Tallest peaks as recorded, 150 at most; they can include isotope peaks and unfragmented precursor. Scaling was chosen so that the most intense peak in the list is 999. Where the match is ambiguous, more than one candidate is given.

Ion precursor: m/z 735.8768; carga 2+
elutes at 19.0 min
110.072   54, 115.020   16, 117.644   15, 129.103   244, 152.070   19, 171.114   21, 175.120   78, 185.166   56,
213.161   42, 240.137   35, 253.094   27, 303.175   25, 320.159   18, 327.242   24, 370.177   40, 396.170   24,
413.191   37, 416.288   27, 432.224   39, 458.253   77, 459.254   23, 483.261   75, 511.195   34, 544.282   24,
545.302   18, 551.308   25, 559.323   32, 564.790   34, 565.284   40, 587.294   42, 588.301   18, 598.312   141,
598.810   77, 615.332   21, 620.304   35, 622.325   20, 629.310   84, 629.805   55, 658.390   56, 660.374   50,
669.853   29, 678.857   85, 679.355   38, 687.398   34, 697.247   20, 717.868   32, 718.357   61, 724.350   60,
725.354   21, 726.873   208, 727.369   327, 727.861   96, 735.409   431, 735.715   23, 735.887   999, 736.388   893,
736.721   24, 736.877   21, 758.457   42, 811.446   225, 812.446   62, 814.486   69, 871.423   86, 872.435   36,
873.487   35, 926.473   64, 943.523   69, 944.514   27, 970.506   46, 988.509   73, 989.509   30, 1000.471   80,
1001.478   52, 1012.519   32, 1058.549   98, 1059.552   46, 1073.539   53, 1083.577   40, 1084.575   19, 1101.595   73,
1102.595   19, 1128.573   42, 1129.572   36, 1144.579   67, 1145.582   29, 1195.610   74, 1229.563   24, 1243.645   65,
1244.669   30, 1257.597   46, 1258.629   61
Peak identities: 175.120 -> y1; 303.175 -> y2; 432.224 -> y3; 545.302 -> y4; 658.390 -> y5; 814.486 -> y7; 943.523 -> y8; 1058.549 -> y9; 1195.610 -> y10; 598.312 -> y10^2; 413.191 -> b3; 396.170 -> b3-NH3; 511.195 -> b4-NH3; 697.247 -> b6-NH3; 726.873 -> precursor-H2O^2; 727.369 -> precursor-NH3^2; 110.072 -> H immonium; 598.810 -> y10^2 isotope; 1059.552 -> y9 isotope
Hits: {"QFHDEGVLIEQR": "very high"}
Mods: none
Monoisotopic mass: 1469.7263 Da
Precursor error: +8.7 ppm
Intensity explained: 21%
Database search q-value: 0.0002
Source protein: biotin carboxylase (C3Y92_14710, A0A4P6HSN2)
Observed mass: 1469.739 Da
Likely also present: LVEKEFHEPWR [z=2] - 213.161 -> b2; 458.253 -> y3; 587.294 -> y4; 724.350 -> y5; 871.423 -> y6; 1000.471 -> y7; 1012.519 -> b8; 1257.597 -> y9

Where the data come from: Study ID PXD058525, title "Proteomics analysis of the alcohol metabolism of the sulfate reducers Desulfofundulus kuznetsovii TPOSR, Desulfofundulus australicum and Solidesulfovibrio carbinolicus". Recorded for this sample: material: cells; genotype: wild type; treatment: electron donor: ethanol; dose: 20 mM; medium: sulfate basal medium with cobalt and vitamin B12; time: mid-exponential phase. Peptides were generated by digestion with trypsin. Setup: Orbitrap Exploris 480, HCD.